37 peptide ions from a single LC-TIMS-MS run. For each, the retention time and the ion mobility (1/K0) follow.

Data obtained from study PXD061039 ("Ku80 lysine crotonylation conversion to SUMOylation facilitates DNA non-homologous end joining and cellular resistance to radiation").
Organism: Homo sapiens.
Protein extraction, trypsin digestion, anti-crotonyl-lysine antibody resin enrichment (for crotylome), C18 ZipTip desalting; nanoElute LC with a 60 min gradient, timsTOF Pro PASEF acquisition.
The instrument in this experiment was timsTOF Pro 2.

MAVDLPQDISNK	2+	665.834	34.8	0.951
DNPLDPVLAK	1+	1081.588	38.0	1.263
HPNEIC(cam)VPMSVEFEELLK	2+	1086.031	75.1	1.236
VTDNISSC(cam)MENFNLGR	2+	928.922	47.7	1.113
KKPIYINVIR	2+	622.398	13.7	0.949
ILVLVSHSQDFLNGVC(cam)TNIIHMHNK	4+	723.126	63.5	0.922
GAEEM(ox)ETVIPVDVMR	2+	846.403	48.6	1.073
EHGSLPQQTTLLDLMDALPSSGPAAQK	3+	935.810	75.1	1.019
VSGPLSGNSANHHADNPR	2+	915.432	5.4	1.132
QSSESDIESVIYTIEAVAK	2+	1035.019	84.9	1.188
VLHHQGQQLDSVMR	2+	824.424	8.3	1.090
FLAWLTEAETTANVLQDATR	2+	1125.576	83.1	1.269
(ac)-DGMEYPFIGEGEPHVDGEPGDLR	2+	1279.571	62.7	1.293
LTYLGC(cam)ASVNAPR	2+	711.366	29.4	1.062
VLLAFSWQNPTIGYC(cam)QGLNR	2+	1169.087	75.6	1.280
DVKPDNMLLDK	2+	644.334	24.3	0.958
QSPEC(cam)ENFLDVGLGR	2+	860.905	51.6	1.084
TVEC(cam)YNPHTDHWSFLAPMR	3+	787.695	43.3	0.951
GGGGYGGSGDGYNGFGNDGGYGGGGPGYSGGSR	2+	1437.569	29.1	1.319
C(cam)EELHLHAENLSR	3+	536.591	12.7	0.847
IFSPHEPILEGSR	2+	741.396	28.5	1.027
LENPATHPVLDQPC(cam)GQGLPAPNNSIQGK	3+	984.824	37.6	1.026
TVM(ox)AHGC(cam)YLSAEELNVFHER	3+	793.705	40.2	1.065
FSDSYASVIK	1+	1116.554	28.2	1.232
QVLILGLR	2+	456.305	56.2	0.830
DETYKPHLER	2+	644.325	6.7	0.968
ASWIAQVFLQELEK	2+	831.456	84.1	1.084
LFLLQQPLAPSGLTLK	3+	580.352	77.1	0.882
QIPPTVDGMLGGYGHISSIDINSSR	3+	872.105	61.8	0.982
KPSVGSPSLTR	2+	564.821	9.1	0.897
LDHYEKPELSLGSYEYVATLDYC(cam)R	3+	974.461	57.1	1.036
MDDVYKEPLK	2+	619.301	14.5	0.966
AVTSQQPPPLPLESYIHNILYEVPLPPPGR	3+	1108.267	86.8	1.108
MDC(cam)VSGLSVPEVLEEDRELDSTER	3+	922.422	61.6	0.963
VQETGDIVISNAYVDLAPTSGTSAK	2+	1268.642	58.5	1.339
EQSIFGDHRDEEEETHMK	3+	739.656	12.0	0.946
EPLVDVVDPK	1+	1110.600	34.5	1.249